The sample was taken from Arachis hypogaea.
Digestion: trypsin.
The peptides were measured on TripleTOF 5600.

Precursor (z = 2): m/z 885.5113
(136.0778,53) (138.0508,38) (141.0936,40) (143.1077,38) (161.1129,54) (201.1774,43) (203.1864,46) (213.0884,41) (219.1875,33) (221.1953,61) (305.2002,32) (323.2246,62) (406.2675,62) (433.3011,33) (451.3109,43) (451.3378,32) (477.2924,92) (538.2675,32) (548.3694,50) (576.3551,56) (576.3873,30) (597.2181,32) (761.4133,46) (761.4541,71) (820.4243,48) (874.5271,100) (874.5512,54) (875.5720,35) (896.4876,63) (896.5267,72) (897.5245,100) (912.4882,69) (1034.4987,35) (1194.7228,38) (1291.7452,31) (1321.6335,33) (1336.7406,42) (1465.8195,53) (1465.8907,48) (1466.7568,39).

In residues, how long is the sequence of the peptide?
12 amino acid residues.

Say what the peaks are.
[(451.3109, "y1"), (896.5267, "y6"), (406.2675, "b1"), (477.2924, "b2"), (576.3551, "b3"), (761.4541, "b5"), (874.5271, "b6"), (548.3694, "a3"), (136.0778, "imm. Y")]

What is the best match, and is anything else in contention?
1) [iTRAQ8plex]-TAVANIPYGGAK[iTRAQ8plex]	high